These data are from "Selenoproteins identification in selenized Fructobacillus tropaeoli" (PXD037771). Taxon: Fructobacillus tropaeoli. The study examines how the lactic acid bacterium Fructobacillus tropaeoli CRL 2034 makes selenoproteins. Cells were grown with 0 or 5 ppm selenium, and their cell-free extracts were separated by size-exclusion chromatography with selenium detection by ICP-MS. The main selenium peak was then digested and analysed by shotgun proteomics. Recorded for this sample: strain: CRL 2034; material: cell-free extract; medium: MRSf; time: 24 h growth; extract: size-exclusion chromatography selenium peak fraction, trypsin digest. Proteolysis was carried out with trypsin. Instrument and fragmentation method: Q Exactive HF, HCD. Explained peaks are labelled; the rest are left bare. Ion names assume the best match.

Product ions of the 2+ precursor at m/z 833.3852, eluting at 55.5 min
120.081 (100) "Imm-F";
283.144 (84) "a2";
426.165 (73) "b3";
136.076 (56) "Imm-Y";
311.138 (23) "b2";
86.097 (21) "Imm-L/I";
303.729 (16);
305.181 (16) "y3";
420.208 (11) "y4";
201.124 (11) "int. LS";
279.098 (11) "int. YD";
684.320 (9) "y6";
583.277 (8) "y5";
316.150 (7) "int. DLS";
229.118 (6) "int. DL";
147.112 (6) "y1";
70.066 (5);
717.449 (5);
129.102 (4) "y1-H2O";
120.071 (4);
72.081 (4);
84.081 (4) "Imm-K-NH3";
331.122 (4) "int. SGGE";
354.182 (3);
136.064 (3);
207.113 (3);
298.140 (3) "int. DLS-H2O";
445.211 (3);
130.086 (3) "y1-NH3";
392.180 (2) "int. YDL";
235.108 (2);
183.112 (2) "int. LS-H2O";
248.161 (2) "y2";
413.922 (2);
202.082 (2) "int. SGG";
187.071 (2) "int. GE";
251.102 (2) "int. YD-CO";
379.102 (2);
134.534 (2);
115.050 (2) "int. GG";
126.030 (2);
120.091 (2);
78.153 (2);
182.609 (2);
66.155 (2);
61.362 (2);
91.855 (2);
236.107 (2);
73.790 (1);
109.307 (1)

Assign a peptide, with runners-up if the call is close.
FYDLSGGEITYDGTK 0.99

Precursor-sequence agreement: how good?
Against the calculated m/z of 833.3858, the error is -0.7 ppm.

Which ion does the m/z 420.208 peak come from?
Identity of m/z 420.208: y4 - the last 4 residues (DGTK), charge 1+.